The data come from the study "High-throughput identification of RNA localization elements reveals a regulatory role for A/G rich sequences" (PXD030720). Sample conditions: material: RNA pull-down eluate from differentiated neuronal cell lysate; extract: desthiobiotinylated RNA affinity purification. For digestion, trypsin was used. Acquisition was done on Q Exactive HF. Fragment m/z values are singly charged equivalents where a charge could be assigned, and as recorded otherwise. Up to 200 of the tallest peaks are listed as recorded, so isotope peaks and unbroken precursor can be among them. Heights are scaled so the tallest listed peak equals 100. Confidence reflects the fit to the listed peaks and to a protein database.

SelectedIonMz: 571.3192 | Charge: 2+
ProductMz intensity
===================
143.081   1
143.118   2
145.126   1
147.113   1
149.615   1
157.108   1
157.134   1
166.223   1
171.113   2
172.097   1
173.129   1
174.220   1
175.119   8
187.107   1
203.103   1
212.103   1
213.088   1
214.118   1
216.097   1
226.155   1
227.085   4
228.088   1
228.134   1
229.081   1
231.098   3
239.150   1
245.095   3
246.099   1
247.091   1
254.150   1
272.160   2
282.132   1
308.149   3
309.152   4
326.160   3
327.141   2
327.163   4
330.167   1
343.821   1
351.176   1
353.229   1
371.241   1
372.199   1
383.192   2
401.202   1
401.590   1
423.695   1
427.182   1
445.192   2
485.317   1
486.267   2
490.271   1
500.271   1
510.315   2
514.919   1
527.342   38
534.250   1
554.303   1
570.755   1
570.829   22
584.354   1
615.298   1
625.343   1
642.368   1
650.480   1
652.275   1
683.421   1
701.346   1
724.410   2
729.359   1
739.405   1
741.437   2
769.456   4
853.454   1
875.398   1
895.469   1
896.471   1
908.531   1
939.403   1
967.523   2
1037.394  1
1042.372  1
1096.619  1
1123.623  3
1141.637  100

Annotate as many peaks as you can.
1141.637 parent
527.342 y4
175.119 y1
741.437 y6
143.118 a2
383.192 b4-H2O
510.315 y4-NH3
171.113 b2
967.523 b9
445.192 internal TEVD
486.267 y8^2+
272.160 b3
724.410 y6-NH3
500.271 b5
625.343 y5-NH3
254.150 b3-H2O
401.202 b4
353.229 internal PVR
853.454 y7-NH3
615.298 b6
642.368 y5
330.167 internal TEV
157.108 y1-H2O

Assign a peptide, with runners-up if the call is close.
GLTEVDPVRR
Conf.: 0.99